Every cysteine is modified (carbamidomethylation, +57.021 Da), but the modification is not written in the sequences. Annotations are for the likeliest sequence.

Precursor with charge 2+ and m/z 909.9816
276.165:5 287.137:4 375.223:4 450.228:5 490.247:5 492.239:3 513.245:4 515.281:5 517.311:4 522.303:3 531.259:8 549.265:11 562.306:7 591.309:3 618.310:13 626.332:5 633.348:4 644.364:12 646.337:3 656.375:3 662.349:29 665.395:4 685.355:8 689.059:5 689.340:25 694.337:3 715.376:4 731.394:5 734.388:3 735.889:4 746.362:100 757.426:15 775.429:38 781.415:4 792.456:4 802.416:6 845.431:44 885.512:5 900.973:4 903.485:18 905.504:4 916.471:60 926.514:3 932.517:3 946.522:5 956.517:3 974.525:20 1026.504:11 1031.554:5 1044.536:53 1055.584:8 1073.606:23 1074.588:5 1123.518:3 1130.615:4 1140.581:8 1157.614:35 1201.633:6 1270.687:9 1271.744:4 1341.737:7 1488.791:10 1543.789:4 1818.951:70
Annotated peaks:
y3 +VEK: 375.223
y4 +D: 490.247
y6 +GA: 618.310
y7 +A: 689.340
y8 +G: 746.362
y9 +V: 845.431
y10 +A: 916.471
y11 +Q: 1044.536
y12 +L: 1157.614
y13 +L: 1270.687
y14 +A: 1341.737
y15 +F: 1488.791
b6: 549.265
b7 +L: 662.349
b8 +L: 775.429
b9 +Q: 903.485
b10 +A: 974.525
b11 +V: 1073.606
b12 +G: 1130.615
b13 +A: 1201.633
b17: 1543.789
y10-NH3²⁺: 450.228
y11-H2O: 1026.504
y12-NH3: 1140.581
y15-H2O²⁺: 735.889
b6-H2O: 531.259
b8-H2O: 757.426
b10-H2O: 956.517
b11-H2O: 1055.584
prec-H2O²⁺: 900.973
prec: 1818.951
Peptide candidates:
* TSAAFALLQAVGAGADVEK, very strong
PTMs: none
Formula: C80H131N21O27
Error: -2.0 ppm
Intensity explained: 81%
From protein: Large ribosomal subunit protein uL4 C-terminal domain-containing protein (PDIGIT_LOCUS6252, A0A9W4XLS6)
Protein positions: 165-183
Taxon: Periconia digitata
Observed mass: 1817.949 Da

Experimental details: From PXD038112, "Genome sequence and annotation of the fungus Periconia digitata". The sample comes from Periconia digitata. Recorded for this sample: strain: Y3 (CNCM I-4278); material: mycelium. Digestion protease: trypsin. Instrument | timsTOF Pro.